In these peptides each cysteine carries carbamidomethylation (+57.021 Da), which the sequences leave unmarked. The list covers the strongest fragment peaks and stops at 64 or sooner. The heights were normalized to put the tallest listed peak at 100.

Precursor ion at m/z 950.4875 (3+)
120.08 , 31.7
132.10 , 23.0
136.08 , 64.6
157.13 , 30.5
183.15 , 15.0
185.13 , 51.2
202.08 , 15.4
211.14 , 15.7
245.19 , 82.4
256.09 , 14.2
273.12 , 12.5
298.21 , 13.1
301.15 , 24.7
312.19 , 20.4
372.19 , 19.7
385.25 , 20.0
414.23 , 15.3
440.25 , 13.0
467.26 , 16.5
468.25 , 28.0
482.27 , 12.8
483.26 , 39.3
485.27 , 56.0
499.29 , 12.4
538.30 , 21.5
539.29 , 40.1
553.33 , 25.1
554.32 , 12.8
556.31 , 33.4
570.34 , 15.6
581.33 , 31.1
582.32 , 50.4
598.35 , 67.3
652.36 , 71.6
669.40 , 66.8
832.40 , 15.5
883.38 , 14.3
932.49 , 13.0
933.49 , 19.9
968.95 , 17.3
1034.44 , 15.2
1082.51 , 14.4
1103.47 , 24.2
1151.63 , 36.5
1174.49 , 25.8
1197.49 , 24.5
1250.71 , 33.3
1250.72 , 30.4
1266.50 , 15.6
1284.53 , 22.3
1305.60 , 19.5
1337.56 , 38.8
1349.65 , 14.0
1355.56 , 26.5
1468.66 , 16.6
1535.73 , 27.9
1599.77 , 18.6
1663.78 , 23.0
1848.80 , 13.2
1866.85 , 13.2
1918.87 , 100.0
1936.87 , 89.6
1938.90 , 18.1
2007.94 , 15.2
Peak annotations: y1 +L at 132.10, y2 +L at 245.19, y13 at 1349.65, y15 +YS at 1599.77, b2 +LA at 185.13, b3 +L at 298.21, b4 +S at 385.25, b5 +N at 499.29, b6 +V at 598.35, b7 +A at 669.40, b12 at 1151.63, b13 +V at 1250.71, y21-NH3++ at 1082.51, b5-NH3 at 482.27, b6-NH3 at 581.33, b7-NH3 at 652.36, a2 at 157.13, internal TGN at 273.12, internal SNV at 301.15, internal PLT at 312.19, internal SNVA at 372.19, internal LSNV at 414.23, internal PLTGN at 483.26, internal PLTGNV at 582.32, imm. F at 120.08, imm. Y at 136.08
Potential peptides:
#1 LALSNVAPLTGNVYSGFGFHSAQDSALL, 0.90
Modified residues: none; Mass error: +0.4 ppm; Matched intensity: 48%; From protein: Laminin subunit alpha-5 (LAMA5, O15230); Residues: 3135-3162; Species: Homo sapiens; Precursor neutral mass: 2848.441 Da; Cleavage: one end was not made by the enzyme; Residues the ladder does not order: L1-A2, P8-N12, Y14-S15, G16-A26

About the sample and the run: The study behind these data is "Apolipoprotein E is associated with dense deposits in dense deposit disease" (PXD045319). The origin of the sample is Homo sapiens. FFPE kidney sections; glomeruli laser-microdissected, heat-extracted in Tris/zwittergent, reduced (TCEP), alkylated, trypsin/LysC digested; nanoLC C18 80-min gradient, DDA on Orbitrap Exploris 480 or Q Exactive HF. Recorded for this sample: material: laser-microdissected glomeruli (FFPE kidney biopsy). The protease used was trypsin.